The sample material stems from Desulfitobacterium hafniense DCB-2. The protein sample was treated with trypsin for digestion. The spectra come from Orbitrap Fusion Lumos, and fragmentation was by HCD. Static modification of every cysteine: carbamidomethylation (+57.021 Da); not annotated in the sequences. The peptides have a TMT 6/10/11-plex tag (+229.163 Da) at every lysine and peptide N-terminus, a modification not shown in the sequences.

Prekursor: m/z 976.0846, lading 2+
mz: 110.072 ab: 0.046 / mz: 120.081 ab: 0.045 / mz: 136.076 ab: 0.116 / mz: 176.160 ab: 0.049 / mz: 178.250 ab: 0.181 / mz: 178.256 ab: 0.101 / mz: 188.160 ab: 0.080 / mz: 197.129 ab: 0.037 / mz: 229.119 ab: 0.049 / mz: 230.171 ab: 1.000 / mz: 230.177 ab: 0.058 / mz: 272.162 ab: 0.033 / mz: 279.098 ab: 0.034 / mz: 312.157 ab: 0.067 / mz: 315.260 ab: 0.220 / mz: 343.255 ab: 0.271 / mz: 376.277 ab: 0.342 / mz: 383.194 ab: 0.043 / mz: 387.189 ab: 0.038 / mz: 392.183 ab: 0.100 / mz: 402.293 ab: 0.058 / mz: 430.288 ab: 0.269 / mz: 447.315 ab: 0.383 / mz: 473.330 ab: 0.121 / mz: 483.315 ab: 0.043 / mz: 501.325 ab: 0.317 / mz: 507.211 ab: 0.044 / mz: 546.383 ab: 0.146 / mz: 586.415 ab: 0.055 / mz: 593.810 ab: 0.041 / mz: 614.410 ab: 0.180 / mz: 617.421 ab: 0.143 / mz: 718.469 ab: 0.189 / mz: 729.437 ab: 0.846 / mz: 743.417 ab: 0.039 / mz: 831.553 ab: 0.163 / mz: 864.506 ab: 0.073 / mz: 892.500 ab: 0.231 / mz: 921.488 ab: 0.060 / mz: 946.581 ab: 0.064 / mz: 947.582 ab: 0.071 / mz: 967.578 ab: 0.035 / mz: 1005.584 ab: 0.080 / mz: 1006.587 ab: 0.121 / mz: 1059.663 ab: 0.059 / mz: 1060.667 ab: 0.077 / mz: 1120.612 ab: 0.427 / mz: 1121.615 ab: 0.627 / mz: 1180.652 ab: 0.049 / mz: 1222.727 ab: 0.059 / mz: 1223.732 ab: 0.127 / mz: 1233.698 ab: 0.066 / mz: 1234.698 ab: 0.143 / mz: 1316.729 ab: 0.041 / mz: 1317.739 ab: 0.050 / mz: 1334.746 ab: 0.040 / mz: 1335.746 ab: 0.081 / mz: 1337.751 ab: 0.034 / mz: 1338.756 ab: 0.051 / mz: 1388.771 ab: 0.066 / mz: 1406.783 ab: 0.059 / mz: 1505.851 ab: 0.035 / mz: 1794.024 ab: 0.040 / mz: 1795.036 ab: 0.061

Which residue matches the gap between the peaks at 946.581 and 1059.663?
They sit 113.082 apart, and that matches leucine or isoleucine (L/I) (residue mass 113.084).

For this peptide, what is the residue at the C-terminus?
Lysine, symbol K.

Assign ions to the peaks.
imm. Y at 136.076, LD internal at 229.119, cleaved tag at 230.171, SAL internal at 272.162, DY internal at 279.098, a1 at 315.260, b1 at 343.255, y1 at 376.277, SALD internal at 387.189, LDY internal at 392.183, a2 at 402.293, b2 at 430.288, y2 at 447.315, a3 at 473.330, b3-H2O at 483.315, b3 at 501.325, DYLD internal at 507.211, y3 at 546.383, a4 at 586.415, b4 at 614.410, y4 at 617.421, y5 at 718.469, b5 at 729.437, y6 at 831.553, a6 at 864.506, b6 at 892.500, y7 at 946.581, y7 M+1 at 947.582, prec-NH3^2 at 967.578, b7 at 1005.584, y8 at 1059.663, y8 M+1 at 1060.667, b8 at 1120.612, y9 at 1222.727, b9 at 1233.698, b10-H2O at 1316.729, b10-H2O M+1 at 1317.739, b10 at 1334.746, y10 at 1337.751, y10 M+1 at 1338.756

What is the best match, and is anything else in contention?
LSALDYLDITAVAK, secure, 99%